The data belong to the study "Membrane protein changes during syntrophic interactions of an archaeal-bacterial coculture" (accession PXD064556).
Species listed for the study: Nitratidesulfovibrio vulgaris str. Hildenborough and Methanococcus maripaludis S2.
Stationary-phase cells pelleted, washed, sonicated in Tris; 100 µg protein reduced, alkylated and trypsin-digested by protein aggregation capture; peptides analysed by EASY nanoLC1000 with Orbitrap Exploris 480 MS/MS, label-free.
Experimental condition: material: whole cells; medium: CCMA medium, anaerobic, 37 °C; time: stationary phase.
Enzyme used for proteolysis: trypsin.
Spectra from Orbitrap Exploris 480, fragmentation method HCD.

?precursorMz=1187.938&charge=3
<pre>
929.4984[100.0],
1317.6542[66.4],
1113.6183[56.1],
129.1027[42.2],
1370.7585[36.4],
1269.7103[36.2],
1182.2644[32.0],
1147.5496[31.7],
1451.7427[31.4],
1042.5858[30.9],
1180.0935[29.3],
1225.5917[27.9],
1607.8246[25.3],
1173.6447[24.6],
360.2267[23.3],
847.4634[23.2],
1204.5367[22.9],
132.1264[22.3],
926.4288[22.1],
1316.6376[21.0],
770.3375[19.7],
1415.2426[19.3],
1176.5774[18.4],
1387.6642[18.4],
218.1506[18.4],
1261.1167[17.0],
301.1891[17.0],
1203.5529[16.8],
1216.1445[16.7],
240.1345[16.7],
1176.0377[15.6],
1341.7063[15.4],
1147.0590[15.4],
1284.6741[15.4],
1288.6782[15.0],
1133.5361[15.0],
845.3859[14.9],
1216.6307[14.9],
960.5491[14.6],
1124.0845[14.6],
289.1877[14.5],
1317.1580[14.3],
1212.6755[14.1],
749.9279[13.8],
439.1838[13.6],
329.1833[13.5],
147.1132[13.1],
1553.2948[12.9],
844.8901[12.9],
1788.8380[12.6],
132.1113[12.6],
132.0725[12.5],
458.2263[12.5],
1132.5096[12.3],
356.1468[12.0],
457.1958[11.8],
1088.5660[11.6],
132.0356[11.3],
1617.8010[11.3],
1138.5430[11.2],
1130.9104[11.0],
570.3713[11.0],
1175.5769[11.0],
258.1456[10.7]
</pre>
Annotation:
ion	m/z
y1-H2O	129.1027
y1	147.1132
y2	218.1506
internal EK-H2O	240.1345
internal EK	258.1456
y3	289.1877
a4	301.1891
b4	329.1833
internal PEE	356.1468
y4	360.2267
internal PEET	457.1958
b5	458.2263
y15^2	749.9279
b16^2	844.8901
b16^2 13C	845.3859
y9	929.4984
y10	1042.5858
y11	1113.6183
b10	1132.5096
b21-NH3^2	1138.5430
b21^2	1147.0590
precursor-NH3^3	1182.2644
b11	1203.5529
y12	1212.6755
y13	1269.7103
b12	1316.6376
b25^2	1317.1580
y14	1370.7585
b13	1387.6642
Call: ATGVEFEFNHALAGDEVFEKTGVALPEETIAAAK, probability 99%
Mods: none
Molecular formula: C160H245N39O53
Monoisotopic mass: 3560.7675 Da
Matched intensity: 50%
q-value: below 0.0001
Protein: 3-isopropylmalate dehydrogenase (leuB, Q6LZT4)
Position in protein: 26-59